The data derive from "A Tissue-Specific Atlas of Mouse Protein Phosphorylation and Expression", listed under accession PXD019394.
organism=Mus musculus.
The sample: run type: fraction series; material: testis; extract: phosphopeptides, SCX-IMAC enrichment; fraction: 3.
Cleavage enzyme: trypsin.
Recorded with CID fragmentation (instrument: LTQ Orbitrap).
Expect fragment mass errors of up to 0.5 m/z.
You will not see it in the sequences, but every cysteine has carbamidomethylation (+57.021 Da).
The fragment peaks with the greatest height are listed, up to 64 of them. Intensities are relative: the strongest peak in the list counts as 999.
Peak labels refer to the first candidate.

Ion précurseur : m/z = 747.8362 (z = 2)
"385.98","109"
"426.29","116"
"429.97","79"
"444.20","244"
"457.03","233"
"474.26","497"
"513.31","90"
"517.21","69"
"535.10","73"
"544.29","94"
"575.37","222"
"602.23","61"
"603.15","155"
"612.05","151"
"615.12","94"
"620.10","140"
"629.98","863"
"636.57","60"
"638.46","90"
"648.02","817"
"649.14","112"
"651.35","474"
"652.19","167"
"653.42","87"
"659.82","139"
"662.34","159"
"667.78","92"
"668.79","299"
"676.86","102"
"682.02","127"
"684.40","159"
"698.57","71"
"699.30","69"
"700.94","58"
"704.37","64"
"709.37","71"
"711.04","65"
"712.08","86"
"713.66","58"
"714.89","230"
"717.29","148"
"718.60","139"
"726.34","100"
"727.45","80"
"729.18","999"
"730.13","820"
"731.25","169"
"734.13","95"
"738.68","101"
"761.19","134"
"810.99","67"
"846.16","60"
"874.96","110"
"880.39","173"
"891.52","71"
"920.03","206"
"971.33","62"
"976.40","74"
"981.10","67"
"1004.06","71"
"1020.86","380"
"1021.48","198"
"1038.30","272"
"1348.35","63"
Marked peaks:
  474.26 y4
  575.37 y5
  704.37 y6
  761.19 y7
  1038.30 y9
  612.05 y11++
  668.79 y12++
  385.98 b3
  457.03 b4
  620.10 b5
  734.13 b6
  920.03 b8
  1348.35 b12
  602.23 b5-H2O
  603.15 b5-NH3
  738.68 prec-H2O++
Leading candidate: [Carbamyl]-DINAYNGETPTEK 85%; anything else 15%
Modifications: carbamylation on the N-terminus | Elemental formula: C62H95N17O26 | Calculated monoisotopic mass: 1493.6634 Da | Precursor error: -3.7 ppm | Matched intensity: 24% | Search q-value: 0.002 | From protein: Peroxiredoxin-6 (Prdx6, O08709) | Protein's organism: Mus musculus | Precursor neutral mass: 1493.658 Da | Residues whose order the peaks leave open: P10-E12